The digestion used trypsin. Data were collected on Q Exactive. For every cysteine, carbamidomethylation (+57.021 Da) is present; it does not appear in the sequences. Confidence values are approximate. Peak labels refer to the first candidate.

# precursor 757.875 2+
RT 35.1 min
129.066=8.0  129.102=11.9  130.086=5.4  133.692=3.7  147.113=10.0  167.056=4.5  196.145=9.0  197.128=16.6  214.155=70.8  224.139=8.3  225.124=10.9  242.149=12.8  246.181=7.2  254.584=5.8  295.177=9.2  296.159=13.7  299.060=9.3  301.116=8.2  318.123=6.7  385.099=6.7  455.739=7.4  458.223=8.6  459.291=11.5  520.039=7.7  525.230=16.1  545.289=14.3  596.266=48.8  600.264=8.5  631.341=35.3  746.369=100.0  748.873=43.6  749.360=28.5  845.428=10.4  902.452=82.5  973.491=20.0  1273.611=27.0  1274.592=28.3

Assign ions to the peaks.
147.11 = y1 | 246.18 = y2 | 459.29 = y4 | 631.34 = y6 | 746.37 = y7 | 845.43 = y8 | 902.45 = y9 | 973.49 = y10 | 1273.61 = y13 | 242.15 = b2 | 129.10 = y1-H2O | 130.09 = y1-NH3 | 224.14 = b2-H2O | 225.12 = b2-NH3 | 295.18 = b3-H2O | 296.16 = b3-NH3 | 525.23 = b5-NH3 | 596.27 = b6-NH3 | 214.16 = a2 | 748.87 = p-H2O++ | 749.36 = p-NH3++ | 129.07 = internal AG | 301.12 = internal ADN

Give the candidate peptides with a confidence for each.
QIADNAGVN(+0.98)GDNVVK 99%

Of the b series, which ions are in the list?
b2.

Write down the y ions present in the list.
y1, y2, y4, y6, y7, y8, y9, y10 and y13.

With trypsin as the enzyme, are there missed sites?
Count: 0.

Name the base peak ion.
That's y7 at m/z 746.369, in other words the last 7 residues (NGDNVVK), charge 1+.